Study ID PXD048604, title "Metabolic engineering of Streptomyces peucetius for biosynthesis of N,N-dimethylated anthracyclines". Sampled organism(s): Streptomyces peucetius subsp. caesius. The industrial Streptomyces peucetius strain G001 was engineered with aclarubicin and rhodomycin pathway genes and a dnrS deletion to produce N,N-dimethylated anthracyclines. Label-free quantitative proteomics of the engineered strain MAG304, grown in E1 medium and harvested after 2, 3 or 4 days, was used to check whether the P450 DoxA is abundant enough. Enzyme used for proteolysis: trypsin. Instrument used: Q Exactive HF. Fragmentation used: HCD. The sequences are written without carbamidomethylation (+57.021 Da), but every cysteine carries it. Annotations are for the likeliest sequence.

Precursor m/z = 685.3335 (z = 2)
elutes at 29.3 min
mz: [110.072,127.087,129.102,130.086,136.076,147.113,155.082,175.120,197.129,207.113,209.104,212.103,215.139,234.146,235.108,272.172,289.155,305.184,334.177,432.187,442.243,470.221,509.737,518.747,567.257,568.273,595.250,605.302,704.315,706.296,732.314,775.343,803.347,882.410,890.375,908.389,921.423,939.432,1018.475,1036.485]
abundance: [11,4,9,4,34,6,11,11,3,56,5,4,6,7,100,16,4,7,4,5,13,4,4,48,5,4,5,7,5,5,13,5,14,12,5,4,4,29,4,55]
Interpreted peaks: y1 +K = 147.113; y2 +S = 234.146; y3 +A = 305.184; y4 +H = 442.243; y5 +Y = 605.302; y8 +GGY = 882.410; y9 +G = 939.432; y9++ = 470.221; y10 +P = 1036.485; y10++ = 518.747; y11++ +V = 568.273; b2 +YA = 235.108; b3 +V = 334.177; y1-H2O = 129.102; y1-NH3 = 130.086; y9-H2O = 921.423; y10-H2O = 1018.475; y10-H2O++ = 509.737; a2 = 207.113; PG-CO internal = 127.087; PG internal = 155.082; VP internal = 197.129; HA internal = 209.104; PGG internal = 212.103; PGGGY internal = 432.187; PGGGYY internal = 595.250; imm. H = 110.072; imm. Y = 136.076
Likeliest peptide: YAVPGGGYYHASK
Confidence: 99%
Mods: none
Error: +4.5 ppm
Cleavages seen: 9 of 12
Precursor neutral mass: 1368.652 Da
Residues whose order the peaks leave open: Y1-A2, G6-Y8